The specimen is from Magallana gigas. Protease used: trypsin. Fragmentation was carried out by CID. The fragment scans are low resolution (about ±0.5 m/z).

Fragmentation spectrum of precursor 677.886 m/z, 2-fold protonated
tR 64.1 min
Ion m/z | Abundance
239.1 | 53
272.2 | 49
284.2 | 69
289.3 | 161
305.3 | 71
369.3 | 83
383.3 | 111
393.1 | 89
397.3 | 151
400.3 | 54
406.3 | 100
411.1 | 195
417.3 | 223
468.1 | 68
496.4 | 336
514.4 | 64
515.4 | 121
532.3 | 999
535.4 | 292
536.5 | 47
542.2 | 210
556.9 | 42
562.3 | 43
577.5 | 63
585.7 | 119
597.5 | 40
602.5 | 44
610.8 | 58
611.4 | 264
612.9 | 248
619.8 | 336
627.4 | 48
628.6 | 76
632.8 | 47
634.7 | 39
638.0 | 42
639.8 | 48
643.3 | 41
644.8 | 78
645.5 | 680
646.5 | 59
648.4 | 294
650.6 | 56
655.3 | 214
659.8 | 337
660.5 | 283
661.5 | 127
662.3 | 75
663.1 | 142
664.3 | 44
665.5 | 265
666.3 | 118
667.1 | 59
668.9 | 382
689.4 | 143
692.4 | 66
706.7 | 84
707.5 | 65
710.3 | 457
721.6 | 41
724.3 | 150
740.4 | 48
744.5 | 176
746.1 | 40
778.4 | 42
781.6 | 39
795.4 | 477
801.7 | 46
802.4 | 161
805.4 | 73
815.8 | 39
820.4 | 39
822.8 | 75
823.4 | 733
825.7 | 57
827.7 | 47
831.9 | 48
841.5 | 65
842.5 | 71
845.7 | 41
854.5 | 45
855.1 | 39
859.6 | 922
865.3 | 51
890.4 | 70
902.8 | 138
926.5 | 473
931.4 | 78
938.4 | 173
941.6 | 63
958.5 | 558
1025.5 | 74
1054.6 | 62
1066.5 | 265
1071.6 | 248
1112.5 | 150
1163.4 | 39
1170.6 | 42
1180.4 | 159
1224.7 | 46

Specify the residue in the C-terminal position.
R = arginine.

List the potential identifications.
LAVIVDVIDQNR (high, 99%)

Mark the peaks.
532.3 = y(4), 859.6 = y(7), 823.4 = b(8), 645.5 = y(5), 958.5 = y(8), 710.3 = b(7), 668.9 = prec-18^2, 496.4 = b(5), 1066.5 = b(10), 611.4 = b(6), 1071.6 = y(9), 417.3 = y(3), 744.5 = y(6), 938.4 = b(9), 289.3 = y(2), 1180.4 = b(11), 397.3 = b(4), 369.3 = a(4), 842.5 = y(7)-17, 284.2 = b(3), 692.4 = b(7)-18, 841.5 = y(7)-18, 1054.6 = y(9)-17, 646.5 = y(5) 13C, 400.3 = y(3)-17, 272.2 = y(2)-17, 627.4 = y(5)-18, 1224.7 = y(11)-17, 1170.6 = y(10)

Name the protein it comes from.
Large ribosomal subunit protein eL14 (CGI_10012808, K1Q273), residues 31 to 42; it is shared, with other genes numbering 3.

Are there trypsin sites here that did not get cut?
Zero.

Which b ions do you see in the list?
b3, b4, b5, b6, b7, b8, b9, b10 and b11.

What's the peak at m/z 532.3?
m/z 532.3 represents y(4), namely the last 4 residues (DQNR), charge 1+.